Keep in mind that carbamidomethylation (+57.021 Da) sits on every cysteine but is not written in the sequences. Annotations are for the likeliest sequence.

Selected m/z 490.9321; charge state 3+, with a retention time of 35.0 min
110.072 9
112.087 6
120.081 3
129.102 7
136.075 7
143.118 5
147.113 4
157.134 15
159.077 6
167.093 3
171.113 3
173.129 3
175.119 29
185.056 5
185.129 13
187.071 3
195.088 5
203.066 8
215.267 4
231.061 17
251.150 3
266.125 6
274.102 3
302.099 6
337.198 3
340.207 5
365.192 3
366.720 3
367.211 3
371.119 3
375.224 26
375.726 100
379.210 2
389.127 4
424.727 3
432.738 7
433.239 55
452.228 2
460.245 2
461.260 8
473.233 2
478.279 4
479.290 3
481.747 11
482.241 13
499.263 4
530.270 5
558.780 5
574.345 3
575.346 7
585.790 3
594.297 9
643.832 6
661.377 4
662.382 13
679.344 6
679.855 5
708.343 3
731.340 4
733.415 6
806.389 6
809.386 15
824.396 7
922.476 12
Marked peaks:
y1 175.119
a2 157.134
y6 809.386
b2 185.129
y7 922.476
y10(2+) 594.297
immonium H 110.072
immonium Y 136.075
immonium R-NH3 112.087
int. AGH 266.125
y12(2+) 679.344
y11(2+) 643.832
y9(2+) 558.780
y8(2+) 530.270
int. VAGH 365.192
y5 708.343
y10-NH3(2+) 585.790
int. AGHL 379.210
y3 452.228
Hits:
1) LAVAGHLTQQNYR, probability 99%
Theoretical neutral mass: 1469.7739 Da | Precursor error: +0.4 ppm | Explained intensity: 28% | Bond coverage: 10 of 12 | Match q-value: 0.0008 | Protein match: Light harvesting complex protein (LHCP6, D7FNP8) | Peptide ends: one end was not made by the enzyme | Residues the ladder does not order: N11-Y12

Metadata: The sample material stems from Ectocarpus siliculosus. Sample details: strain: Ec32; material: histones from isolated nuclei; extract: acid-extracted histones, SDS-PAGE gel band, protease digest. The protein sample was treated with trypsin for digestion. Setup: Q Exactive HF-X, HCD.